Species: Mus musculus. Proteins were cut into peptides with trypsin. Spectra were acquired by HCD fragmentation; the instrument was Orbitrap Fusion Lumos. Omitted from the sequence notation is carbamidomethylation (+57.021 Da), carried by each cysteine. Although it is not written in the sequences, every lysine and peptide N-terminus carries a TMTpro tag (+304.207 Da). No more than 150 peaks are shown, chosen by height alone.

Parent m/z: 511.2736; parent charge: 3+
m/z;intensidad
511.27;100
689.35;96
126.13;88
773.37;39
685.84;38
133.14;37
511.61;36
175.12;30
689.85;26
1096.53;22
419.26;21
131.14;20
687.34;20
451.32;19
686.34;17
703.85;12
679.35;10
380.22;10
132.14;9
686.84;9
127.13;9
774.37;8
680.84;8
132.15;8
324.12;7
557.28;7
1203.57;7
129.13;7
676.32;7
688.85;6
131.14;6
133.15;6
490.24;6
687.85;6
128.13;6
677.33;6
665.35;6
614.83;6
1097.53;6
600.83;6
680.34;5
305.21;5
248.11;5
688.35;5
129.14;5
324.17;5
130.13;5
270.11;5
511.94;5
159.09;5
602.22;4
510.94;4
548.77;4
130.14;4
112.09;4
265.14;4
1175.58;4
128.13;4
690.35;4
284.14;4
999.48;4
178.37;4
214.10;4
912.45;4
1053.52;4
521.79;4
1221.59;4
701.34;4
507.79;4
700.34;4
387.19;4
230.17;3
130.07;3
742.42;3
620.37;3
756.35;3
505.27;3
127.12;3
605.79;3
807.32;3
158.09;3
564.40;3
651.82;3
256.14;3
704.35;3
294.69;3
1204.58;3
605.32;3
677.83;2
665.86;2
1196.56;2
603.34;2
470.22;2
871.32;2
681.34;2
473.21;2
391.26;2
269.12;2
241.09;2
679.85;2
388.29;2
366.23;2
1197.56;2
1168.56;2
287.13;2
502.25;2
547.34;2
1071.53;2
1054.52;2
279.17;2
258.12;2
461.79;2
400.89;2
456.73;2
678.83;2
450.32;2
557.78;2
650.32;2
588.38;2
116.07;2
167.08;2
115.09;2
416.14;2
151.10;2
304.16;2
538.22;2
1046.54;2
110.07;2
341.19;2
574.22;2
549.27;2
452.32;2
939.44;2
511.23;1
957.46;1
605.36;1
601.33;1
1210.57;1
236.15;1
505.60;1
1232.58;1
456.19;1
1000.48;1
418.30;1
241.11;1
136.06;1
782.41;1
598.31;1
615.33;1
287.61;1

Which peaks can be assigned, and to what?
175.12 is y1+ +R, 304.16 is y2+ +E, 490.24 is y3+ +W, 676.32 is y4+ +W, 773.37 is y5+ +P, 387.19 is y5++, 557.28 is y8++ +PSR, 419.26 is b1+ +N, 603.34 is b3+ +PS, 380.22 is b4++ +R, 521.79 is b6++ +PW, 614.83 is b7++ +W, 679.35 is b8++ +E, 158.09 is y1-NH3+, 287.13 is y2-NH3+, 473.21 is y3-NH3+, 756.35 is y5-NH3+, 912.45 is y6-NH3+, 456.73 is y6-NH3++, 999.48 is y7-NH3+, 1096.53 is y8-NH3+, 548.77 is y8-NH3++, 742.42 is b4-NH3+, 391.26 is a1+, 505.27 is precursor-H2O+++, 511.27 is precursor+++, 341.19 is int PSR, 470.22 is int PWW, 112.09 is immonium R-NH3, 159.09 is immonium W, 305.21 is cleaved tag, 126.13 is reporter ion, 127.12 is reporter ion, 127.13 is reporter ion, 128.13 is reporter ion, 128.13 is reporter ion, 129.13 is reporter ion, 129.14 is reporter ion, 130.13 is reporter ion, 130.14 is reporter ion, 131.14 is reporter ion, 131.14 is reporter ion, 132.14 is reporter ion, 132.15 is reporter ion, 133.14 is reporter ion, 133.15 is reporter ion, 505.60 is precursor-H2O+++ iso1, 511.61 is precursor+++ iso1, 511.94 is precursor+++ iso2, 549.27 is y8-NH3++ iso1, 557.78 is y8++ iso1, 615.33 is b7++ iso1, 679.85 is b8++ iso1, 774.37 is y5+ iso1, 1000.48 is y7-NH3+ iso1, 1097.53 is y8-NH3+ iso1

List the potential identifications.
NPSRPWWER (0.99)

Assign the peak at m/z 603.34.
That's b3+ at m/z 603.34, in other words the first 3 residues (NPS), charge 1+.

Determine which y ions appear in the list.
y1, y2, y3, y4, y5 and y8.